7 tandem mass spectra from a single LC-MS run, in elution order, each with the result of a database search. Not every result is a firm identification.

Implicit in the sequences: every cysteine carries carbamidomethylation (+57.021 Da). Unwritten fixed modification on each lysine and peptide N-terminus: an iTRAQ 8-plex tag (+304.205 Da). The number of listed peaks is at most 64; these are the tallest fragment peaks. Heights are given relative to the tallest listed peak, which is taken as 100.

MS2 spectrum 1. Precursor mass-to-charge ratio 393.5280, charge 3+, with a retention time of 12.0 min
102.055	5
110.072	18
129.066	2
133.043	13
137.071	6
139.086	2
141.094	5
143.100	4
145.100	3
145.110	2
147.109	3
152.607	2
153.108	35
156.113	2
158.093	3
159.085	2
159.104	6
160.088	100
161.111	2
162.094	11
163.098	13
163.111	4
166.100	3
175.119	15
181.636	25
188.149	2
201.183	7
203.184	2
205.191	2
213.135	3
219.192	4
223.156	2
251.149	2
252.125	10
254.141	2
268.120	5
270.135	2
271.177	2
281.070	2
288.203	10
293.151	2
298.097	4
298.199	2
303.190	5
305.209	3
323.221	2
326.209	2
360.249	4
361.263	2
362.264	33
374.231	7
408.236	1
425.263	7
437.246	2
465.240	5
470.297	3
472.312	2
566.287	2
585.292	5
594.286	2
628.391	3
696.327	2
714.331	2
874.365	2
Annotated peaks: none made
First choice: unassigned

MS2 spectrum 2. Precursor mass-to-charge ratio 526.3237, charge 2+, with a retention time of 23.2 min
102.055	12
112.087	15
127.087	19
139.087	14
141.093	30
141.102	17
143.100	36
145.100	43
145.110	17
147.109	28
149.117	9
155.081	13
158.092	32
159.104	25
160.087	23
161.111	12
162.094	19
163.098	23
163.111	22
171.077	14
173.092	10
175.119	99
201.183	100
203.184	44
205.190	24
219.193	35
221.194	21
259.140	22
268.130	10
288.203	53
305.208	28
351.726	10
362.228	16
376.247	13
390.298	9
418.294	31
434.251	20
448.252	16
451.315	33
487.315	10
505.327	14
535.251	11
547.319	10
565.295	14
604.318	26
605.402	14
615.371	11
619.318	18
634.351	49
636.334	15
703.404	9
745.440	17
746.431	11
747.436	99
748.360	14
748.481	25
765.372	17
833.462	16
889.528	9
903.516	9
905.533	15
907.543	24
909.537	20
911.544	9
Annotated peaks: y1 175.12, y4 448.25, y5 547.32, y6 634.35, b1 418.29, b2 505.33, y1-NH3 158.09, y2-NH3 259.14, b2-H2O 487.32, a1 390.30, imm R-NH3 112.09
First choice: LSVTATR (55%); something unlisted (45%)

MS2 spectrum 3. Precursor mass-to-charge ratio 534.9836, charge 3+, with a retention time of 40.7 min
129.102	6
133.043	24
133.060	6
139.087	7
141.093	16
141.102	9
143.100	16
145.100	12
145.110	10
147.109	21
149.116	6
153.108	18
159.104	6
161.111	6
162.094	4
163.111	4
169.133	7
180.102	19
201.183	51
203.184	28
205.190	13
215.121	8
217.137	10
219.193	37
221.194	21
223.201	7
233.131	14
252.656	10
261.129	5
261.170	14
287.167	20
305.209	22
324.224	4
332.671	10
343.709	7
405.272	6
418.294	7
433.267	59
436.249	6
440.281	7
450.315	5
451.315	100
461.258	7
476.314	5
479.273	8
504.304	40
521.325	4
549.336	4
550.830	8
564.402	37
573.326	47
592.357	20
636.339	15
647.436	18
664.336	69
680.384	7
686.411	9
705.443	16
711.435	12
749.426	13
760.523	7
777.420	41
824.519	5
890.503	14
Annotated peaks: y1 451.32, y4 680.38, b2 479.27, b3 592.36, b4 705.44, whole tag 305.21
First choice: SSIIFAGGDK (50%); something unlisted (50%)
Probable co-eluting peptide: QACILM(+15.99)IK, charge 3, m/z 534.32; its peaks: b2 504.30, y2 564.40, b3 664.34, y3 711.44, b4 777.42, y4 824.52, b5 890.50

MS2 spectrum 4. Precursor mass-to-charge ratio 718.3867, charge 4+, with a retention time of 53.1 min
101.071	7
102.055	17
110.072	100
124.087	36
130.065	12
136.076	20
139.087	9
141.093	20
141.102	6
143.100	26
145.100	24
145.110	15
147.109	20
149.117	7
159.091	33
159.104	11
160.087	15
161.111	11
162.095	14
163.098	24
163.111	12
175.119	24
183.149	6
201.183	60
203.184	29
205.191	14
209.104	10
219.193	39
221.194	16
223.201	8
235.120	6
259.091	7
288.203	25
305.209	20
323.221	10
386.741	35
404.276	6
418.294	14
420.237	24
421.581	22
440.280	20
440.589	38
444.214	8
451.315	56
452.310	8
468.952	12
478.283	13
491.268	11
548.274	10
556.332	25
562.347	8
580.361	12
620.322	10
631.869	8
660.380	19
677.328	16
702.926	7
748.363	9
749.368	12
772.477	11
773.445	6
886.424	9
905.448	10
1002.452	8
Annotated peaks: none made
First choice: not identified

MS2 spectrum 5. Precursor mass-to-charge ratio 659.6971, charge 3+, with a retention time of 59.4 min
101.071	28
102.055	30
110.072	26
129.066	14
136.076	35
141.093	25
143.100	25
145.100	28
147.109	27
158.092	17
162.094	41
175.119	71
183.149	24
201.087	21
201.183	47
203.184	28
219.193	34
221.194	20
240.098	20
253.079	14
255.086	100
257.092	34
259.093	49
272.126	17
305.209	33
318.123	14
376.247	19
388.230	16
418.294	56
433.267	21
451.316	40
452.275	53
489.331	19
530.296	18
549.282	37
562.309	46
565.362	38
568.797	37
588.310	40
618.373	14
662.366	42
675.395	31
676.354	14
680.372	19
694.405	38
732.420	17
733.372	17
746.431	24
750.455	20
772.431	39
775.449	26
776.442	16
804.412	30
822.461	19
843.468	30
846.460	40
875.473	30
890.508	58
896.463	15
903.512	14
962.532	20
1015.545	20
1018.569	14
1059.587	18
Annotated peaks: y1 175.12, y4 549.28, y5 662.37, y6 775.45, y6^2 388.23, y7 903.51, b1 433.27, b2 562.31, b3 675.40, b4 746.43, b5 875.47, y1-NH3 158.09, y2-NH3 318.12, int AEA 272.13, imm Q 101.07, imm E 102.06
First choice: QEIAEAQQLITICR (98%)
Intensity explained: 25%
Bonds covered: 10 of 13

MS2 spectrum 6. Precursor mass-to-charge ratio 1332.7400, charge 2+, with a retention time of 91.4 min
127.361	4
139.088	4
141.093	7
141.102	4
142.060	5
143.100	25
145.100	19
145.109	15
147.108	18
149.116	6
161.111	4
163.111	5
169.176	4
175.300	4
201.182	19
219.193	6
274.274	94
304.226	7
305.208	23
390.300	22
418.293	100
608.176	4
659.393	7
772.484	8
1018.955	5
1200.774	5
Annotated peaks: none made
First choice: none found

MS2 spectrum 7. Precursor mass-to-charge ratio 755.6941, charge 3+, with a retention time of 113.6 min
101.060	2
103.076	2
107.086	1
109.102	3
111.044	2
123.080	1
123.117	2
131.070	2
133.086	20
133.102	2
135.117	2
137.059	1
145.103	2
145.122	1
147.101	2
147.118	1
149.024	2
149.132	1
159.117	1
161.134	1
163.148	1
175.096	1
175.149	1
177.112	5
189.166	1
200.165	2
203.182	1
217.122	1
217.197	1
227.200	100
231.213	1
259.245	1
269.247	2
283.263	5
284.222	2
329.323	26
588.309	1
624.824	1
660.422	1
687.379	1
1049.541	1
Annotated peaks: none made
First choice: no peptide assigned

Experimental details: The sample was taken from Homo sapiens. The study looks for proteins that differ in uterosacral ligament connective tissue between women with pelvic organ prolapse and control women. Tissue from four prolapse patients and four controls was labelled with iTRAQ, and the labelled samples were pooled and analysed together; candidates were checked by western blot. The sample: material: uterosacral ligament connective tissue. For digestion, trypsin was used. The measurements were made on Q Exactive.